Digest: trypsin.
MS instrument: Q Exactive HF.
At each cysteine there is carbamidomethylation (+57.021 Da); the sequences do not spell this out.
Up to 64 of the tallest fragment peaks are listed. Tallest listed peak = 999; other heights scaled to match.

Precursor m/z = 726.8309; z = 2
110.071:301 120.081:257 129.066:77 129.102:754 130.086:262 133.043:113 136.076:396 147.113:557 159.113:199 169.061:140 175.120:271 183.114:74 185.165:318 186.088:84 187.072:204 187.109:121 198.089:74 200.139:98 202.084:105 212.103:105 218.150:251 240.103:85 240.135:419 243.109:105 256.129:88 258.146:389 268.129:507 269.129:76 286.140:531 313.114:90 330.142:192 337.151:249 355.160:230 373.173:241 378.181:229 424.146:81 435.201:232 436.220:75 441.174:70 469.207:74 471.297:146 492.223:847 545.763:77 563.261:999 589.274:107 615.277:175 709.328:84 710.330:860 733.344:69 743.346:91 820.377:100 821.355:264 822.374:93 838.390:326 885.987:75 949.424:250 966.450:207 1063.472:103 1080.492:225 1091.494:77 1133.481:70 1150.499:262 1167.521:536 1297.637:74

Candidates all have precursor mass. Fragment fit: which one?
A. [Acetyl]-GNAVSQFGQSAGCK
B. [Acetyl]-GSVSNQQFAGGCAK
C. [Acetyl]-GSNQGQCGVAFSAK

B
The counts of b and y ions that match are 2 for A, 15 for B and 3 for C.

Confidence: near certain
Assignments: 147.11 y1, 218.15 y2, 378.18 y3, 435.20 y4, 492.22 y5, 563.26 y6, 710.33 y7, 838.39 y8, 966.45 y9, 1080.49 y10, 1167.52 y11, 187.07 b2, 286.14 b3, 373.17 b4, 615.28 b6, 129.10 y1-H2O, 130.09 y1-NH3, 200.14 y2-H2O, 821.36 y8-NH3, 949.42 y9-NH3, 1063.47 y10-NH3, 1150.50 y11-NH3, 169.06 b2-H2O, 268.13 b3-H2O, 355.16 b4-H2O, 469.21 b5-H2O, 258.15 a3, 129.07 internal AG, 159.11 internal SV-CO, 186.09 internal AGG, 187.11 internal SV, 202.08 internal SN, 243.11 internal NQ, 330.14 internal SNQ, 120.08 immonium F, 133.04 immonium C(cam)